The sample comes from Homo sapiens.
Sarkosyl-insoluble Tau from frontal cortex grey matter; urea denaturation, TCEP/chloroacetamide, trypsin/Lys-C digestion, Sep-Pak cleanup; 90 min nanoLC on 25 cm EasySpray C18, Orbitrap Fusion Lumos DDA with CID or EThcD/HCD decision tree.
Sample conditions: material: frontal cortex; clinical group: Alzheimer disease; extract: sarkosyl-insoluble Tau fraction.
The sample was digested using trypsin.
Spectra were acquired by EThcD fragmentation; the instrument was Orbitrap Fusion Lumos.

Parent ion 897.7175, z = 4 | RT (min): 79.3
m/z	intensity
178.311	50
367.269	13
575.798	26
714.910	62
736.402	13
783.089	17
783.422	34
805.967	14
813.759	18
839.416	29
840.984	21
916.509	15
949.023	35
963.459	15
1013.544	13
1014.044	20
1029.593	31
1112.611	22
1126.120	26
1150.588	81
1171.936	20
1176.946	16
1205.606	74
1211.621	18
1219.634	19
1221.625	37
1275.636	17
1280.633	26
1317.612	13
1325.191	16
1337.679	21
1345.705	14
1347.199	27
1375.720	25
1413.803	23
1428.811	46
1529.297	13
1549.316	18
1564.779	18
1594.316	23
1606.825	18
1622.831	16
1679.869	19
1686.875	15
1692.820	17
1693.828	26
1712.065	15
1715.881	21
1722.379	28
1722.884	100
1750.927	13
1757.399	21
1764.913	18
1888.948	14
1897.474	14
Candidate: QSLGELIGTLNAAKVPADTEVVC(cam)APPTAYIDFAR (very strong)
Explained intensity: 56%
Cleavages seen: 17 of 33
Source protein: Triosephosphate isomerase (TPI1, P60174)
Organism: Homo sapiens
Neutral mass: 3586.841 Da
Order not shown by the fragments: L3-E5, L6-T9, N11-K14, V15-A17, D18-T19, A28-I30, F32-A33
Labelled peaks: z33++ 13C = 1722.884; y10 = 1150.588; z11 = 1205.606; y11 = 1221.625; c19++ = 949.023; c10 = 1029.593; z7 = 839.416; z33++ = 1722.379; y10++ = 575.798; z24++ = 1280.633; z15+H = 1693.828; c27++ = 1375.720; c14 = 1413.803; c22++ = 1112.611; c33++ = 1715.881; c17++ = 840.984; c20++ 13C = 1014.044; b24++ = 1219.634; z14+H = 1564.779; c31++ = 1606.825; c30++ = 1549.316; z15 = 1692.820; c26++ = 1325.191; c9 = 916.509; y32++ = 1686.875; c20++ = 1013.544; z29++ = 1529.297